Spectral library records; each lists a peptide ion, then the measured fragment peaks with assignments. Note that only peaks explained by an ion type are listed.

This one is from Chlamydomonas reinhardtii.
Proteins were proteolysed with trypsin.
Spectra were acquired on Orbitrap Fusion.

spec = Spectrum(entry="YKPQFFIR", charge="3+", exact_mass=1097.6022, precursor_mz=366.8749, peak_mz=[120.081, 136.076, 175.119, 226.118, 226.155, 271.176, 288.203, 295.143, 418.244, 435.271, 468.277, 582.340, 693.372, 710.397, 807.453], relInt=[55, 100, 42, 31, 15, 11, 35, 8, 8, 55, 17, 34, 16, 11, 20], ion=["imm. F", "imm. Y", "y1", "internal PQ", "internal KP", "y2-NH3", "y2", "internal FF", "y3-NH3", "y3", "y7^2", "y4", "y5-NH3", "y5", "y6"])
How sure: 0.99

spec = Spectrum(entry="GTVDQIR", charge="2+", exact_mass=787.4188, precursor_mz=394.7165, peak_mz=[131.081, 159.076, 175.119, 244.093, 288.203, 416.261, 531.288, 630.357], relInt=[18, 10, 9, 7, 8, 34, 100, 77], ion=["a2", "b2", "y1", "internal DQ", "y2", "y3", "y4", "y5"])
How sure: 0.98

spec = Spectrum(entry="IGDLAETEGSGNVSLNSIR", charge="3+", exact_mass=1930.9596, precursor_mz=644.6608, peak_mz=[175.119, 231.097, 286.139, 357.177, 375.235, 399.224, 470.261, 489.277, 599.305, 602.362, 689.394, 788.466, 829.394, 1144.509], relInt=[11, 8, 25, 12, 12, 9, 8, 52, 7, 29, 100, 12, 8, 13], ion=["y1", "internal ET", "b3", "internal GDLA", "y3", "b4", "b5", "y4", "b6", "y5", "y6", "y7", "b8", "b12"])
How sure: 0.99